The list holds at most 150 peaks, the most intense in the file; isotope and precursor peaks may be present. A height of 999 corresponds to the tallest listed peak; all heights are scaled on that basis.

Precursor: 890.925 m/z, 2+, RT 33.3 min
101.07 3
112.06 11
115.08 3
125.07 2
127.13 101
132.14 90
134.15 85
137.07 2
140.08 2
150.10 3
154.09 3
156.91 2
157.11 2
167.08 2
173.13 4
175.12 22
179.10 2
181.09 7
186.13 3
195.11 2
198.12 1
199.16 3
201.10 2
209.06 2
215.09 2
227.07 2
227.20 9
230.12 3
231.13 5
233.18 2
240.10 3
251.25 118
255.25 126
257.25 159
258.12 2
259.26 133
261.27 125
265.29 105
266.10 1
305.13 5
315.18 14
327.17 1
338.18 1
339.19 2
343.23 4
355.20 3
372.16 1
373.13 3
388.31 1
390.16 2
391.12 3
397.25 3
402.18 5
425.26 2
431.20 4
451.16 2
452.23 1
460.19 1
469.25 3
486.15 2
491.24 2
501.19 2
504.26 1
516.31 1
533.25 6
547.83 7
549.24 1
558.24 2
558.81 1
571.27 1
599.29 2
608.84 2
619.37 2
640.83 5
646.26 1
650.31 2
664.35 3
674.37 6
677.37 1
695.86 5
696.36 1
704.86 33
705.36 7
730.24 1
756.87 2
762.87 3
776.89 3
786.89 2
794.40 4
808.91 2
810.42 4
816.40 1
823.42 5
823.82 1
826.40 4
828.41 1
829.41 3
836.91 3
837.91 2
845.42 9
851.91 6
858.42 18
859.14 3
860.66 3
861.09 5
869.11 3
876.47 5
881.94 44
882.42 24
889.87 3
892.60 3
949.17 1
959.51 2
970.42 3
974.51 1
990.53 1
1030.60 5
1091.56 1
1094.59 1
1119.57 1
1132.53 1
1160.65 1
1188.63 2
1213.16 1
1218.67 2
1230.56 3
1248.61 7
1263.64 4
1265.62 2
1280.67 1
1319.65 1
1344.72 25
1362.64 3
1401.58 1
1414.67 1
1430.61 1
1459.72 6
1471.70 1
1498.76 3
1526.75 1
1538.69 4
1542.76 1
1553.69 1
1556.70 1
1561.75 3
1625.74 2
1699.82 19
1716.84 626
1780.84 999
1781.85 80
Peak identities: [(127.13, "reporter ion"), (132.14, "reporter ion"), (134.15, "reporter ion"), (157.11, "y1-H2O"), (175.12, "y1"), (240.10, "b2-H2O"), (305.13, "y2-NH3"), (373.13, "b3"), (402.18, "y3-NH3"), (501.19, "b4"), (533.25, "y4"), (608.84, "y8-CH4SO++"), (640.83, "y8++"), (695.86, "y9-H2O++"), (704.86, "y9++"), (705.36, "y9++ iso1"), (794.40, "y11-CH4SO++"), (826.40, "y11++"), (882.42, "parent-NH3++"), (1030.60, "y6-CH4SO"), (1091.56, "a7"), (1094.59, "y6"), (1119.57, "b7"), (1248.61, "b8"), (1263.64, "y8-NH3"), (1280.67, "y8"), (1344.72, "y9-CH4SO"), (1362.64, "b9"), (1459.72, "b10"), (1780.84, "parent"), (1781.85, "parent iso1")]
Shortlist:
1) (+42.01)-SQDQGEK(+304.21)ENPM(+15.99)R, low
Observed mass: 1779.835 Da

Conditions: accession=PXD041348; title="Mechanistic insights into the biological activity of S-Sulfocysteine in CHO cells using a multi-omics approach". The material is from Cricetulus griseus. The sample: run type: fraction series; strain: CHO-K1 GS; material: cells; extract: tryptic peptides, high pH reversed-phase fraction; fraction: fraction 1. Digestion protease: trypsin. Note that the instrument was timsTOF Pro.